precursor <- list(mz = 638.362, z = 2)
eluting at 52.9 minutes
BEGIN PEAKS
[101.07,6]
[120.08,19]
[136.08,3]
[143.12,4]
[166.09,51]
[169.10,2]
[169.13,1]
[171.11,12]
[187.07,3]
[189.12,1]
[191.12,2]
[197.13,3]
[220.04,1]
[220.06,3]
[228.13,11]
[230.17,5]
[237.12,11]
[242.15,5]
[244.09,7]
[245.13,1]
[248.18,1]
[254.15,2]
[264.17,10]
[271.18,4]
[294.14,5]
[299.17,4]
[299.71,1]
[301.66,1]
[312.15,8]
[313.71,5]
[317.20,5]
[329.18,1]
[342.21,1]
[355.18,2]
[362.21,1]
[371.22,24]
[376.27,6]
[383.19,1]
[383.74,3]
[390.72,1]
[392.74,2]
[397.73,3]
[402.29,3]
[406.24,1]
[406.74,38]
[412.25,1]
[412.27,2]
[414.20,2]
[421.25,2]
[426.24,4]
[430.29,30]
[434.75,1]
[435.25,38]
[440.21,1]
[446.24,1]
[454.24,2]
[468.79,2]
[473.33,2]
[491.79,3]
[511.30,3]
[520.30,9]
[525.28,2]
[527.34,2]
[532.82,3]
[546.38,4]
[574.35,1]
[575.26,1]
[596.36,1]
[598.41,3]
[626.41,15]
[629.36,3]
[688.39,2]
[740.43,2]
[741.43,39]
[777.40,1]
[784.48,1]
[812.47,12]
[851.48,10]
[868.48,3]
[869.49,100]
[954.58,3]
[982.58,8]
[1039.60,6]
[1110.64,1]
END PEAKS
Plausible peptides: {"[TMT6plex]-SLPVDAGLGAF": "99%"}
Mods: a TMT 6/10/11-plex tag on the N-terminus
Theoretical neutral mass: 1274.7073 Da
Intensity explained: 64%
Bonds covered: 10 of 10
Observed mass: 1274.709 Da
Peptide ends: one end was not made by the enzyme
Fragment ions: 166.09 y1, 237.12 y2, 294.14 y3, 317.20 b1, 430.29 b2, 527.34 b3, 626.41 b4, 741.43 b5, 812.47 b6, 869.49 b7, 982.58 b8, 1039.60 b9, 1110.64 b10, 412.27 b2-H2O, 851.48 b7-H2O, 402.29 a2, 598.41 a4, 784.48 a6, 954.58 a8, 629.36 parent-H2O++, 143.12 int GL-CO, 169.13 int PV-CO, 171.11 int GL, 187.07 int DA, 197.13 int PV, 228.13 int GLG, 242.15 int AGL, 244.09 int DAG, 299.17 int AGLG, 312.15 int PVD, 383.19 int PVDA, 440.21 int PVDAG, 120.08 imm. F, 230.17 tag ion

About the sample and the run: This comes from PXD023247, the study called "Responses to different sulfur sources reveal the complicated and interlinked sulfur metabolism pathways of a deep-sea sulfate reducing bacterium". The sample is from Oceanidesulfovibrio marinus. Sample conditions: run type: fraction series; strain: CS1; material: cells. Protease for the digest: trypsin. Setup: Q Exactive Plus, HCD.